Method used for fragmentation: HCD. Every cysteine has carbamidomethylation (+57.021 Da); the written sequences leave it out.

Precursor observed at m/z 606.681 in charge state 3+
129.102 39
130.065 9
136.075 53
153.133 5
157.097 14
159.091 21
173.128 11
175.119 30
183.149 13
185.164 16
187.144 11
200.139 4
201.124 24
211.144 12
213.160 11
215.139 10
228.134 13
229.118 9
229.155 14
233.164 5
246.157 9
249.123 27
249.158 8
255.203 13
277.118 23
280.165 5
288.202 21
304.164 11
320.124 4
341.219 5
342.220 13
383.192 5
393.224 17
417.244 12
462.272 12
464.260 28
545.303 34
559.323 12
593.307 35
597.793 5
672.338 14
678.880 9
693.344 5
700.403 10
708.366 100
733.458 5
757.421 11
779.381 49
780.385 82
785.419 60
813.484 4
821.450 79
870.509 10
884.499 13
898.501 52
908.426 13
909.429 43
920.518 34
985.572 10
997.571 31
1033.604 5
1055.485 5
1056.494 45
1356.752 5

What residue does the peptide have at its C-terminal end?
The residue is arginine (R).

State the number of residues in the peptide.
16 residues.

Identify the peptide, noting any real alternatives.
#1 LPPGPPPEIVIYQELR (firm, 98%)

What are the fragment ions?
{"175.12": "y1", "288.20": "y2", "417.24": "y3", "545.30": "y4", "708.37": "y5", "821.45": "y6", "920.52": "y7", "1033.60": "y8", "1356.75": "y11", "678.88": "y11(2+)", "211.14": "b2", "462.27": "b5", "559.32": "b6", "785.42": "b8", "898.50": "b9", "997.57": "b10", "183.15": "a2", "757.42": "a8", "870.51": "a9", "185.16": "internal-IV-28", "213.16": "internal-IV", "136.08": "imm Y"}